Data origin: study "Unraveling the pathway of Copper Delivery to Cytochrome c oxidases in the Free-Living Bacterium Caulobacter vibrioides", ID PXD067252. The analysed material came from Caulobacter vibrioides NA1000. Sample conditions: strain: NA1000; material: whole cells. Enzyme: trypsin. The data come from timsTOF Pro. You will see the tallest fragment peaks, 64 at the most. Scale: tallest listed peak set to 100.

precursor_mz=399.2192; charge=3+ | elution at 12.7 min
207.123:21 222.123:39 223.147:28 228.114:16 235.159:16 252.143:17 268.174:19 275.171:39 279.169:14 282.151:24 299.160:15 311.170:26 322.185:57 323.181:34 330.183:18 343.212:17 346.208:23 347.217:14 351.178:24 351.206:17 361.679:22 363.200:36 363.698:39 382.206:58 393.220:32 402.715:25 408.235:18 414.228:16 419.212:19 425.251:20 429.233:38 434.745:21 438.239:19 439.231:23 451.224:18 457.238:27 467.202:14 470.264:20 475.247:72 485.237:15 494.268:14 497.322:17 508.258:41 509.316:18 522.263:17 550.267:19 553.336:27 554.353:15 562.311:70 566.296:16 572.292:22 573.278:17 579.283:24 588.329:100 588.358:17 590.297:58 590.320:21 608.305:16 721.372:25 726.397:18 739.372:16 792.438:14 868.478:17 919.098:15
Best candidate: EKAAAHLEAGAK (0.90)
Mods: none; Calculated mass: 1194.6357 Da; Intensity explained: 35%; Measured neutral mass: 1194.636 Da
Peak labels: [(275.171, "y3+"), (346.208, "y4+"), (475.247, "y5+"), (588.329, "y6+"), (363.200, "y7++"), (608.305, "b6+"), (457.238, "y5-H2O+"), (311.170, "b3-H2O+"), (382.206, "b4-H2O+"), (590.297, "b6-H2O+"), (393.220, "precursor-H2O+++"), (322.185, "int. AHL"), (351.178, "int. AAAH"), (451.224, "int. AHLE")]